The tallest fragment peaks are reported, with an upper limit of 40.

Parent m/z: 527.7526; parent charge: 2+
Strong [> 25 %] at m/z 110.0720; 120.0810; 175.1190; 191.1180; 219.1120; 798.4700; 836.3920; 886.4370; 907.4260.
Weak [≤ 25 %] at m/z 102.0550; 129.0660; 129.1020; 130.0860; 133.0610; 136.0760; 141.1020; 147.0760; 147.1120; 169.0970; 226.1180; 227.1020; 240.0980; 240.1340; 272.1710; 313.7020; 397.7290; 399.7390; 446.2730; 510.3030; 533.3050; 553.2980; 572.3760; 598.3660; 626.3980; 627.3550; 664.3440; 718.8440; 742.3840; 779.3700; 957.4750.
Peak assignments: 175.1190 y1; 446.2730 y4; 533.3050 y5; 664.3440 y6; 779.3700 y7; 836.3920 y8; 907.4260 y9; 219.1120 b2; 191.1180 a2; 129.0660 AG internal; 120.0810 F immonium
Shortlist:
#1 FAGDMSTAVR [0.99]
PTMs: none; Precursor mass error: -0.6 ppm; Explained intensity: 47%; Bond coverage: 7 of 9; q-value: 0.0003; Neutral mass: 1053.491 Da; Order not shown by the fragments: T7-V9

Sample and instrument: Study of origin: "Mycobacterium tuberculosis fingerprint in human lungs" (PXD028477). Species listed for the study: Homo sapiens and Mycobacterium tuberculosis H37Rv. Conditions of this sample: material: exhaled breath condensate; extract: total protein, trypsin digest. The sample was digested using trypsin. Measurements were performed with Q Exactive HF-X as the instrument.